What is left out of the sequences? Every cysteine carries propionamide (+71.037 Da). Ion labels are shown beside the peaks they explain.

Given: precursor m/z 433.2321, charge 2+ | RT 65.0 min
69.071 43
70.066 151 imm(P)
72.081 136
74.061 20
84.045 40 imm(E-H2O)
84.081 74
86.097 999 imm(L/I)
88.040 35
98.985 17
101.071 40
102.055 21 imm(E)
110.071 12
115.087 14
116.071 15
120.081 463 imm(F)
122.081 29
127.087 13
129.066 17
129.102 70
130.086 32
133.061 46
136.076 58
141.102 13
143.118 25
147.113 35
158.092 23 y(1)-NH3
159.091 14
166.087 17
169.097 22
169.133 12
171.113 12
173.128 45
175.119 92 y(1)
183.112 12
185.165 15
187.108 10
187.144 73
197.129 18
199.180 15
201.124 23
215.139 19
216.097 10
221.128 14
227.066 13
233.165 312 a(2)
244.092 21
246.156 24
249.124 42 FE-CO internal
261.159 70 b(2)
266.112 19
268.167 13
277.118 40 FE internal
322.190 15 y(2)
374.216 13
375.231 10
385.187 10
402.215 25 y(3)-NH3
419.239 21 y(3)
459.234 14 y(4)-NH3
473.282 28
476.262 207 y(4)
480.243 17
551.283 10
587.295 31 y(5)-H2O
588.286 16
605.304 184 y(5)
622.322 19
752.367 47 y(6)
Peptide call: IFEGPFR (0.99)
Chemical formula: C42H60N10O10
Monoisotopic mass: 864.4494 Da
Bonds covered: 6 of 6
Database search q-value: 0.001
From protein: Semialdehyde dehydrogenase NAD-binding domain-containing protein (PANT1444_LOCUS19411, A0A7S0I1P1)
Neutral mass: 864.450 Da

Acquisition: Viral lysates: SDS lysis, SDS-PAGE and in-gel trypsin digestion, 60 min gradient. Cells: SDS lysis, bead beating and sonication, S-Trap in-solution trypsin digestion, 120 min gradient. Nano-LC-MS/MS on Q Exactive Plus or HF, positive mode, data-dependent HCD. The sample: method: Q Exactive HF. Enzyme used for proteolysis: trypsin. Fragmentation = HCD.